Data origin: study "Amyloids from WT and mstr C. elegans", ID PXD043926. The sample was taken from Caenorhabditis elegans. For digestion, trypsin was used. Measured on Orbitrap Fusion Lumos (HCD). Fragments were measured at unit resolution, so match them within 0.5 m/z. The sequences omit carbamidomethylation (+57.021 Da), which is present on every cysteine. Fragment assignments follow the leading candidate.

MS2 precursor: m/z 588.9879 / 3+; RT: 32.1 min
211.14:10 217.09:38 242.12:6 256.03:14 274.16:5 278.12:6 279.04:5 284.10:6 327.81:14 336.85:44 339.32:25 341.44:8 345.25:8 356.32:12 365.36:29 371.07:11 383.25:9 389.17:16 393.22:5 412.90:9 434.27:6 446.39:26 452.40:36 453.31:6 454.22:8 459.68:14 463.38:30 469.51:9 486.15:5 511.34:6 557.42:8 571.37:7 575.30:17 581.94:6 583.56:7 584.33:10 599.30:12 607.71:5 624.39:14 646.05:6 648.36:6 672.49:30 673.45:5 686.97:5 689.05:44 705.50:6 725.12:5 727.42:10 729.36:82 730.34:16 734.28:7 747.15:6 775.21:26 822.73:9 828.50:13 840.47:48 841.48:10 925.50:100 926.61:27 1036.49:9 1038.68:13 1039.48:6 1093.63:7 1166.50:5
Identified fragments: 345.25 (y3 +LGR), 446.39 (y4 +T), 575.30 (y5 +E), 672.49 (y6 +P), 336.85 (y6(2+)), 729.36 (y7 +G), 365.36 (y7(2+)), 828.50 (y8 +V), 925.50 (y9 +P), 463.38 (y9(2+)), 1038.68 (y10 +I), 584.33 (y11(2+) +K), 689.05 (y13(2+) +PI), 459.68 (y13(3+)), 775.21 (y15(2+) +GD), 217.09 (b2 +DT), 274.16 (b3 +G), 389.17 (b4 +D), 486.15 (b5 +P), 599.30 (b6 +I), 727.42 (b7 +K), 840.47 (b8 +I), 469.51 (b9(2+) +P), 1036.49 (b10 +V), 1093.63 (b11 +G), 557.42 (y5-18), 371.07 (b4-18), 673.45 (y6 13C), 730.34 (y7 13C), 841.48 (b8 13C), 926.61 (y9 13C), 1039.48 (y10 13C)
Ranking: {"DTGDPIKIPVGPETLGR": "confident, 99%"}
Precursor mass error: +0.1 ppm
Explained intensity: 72%
Cleavage: one end was not made by the enzyme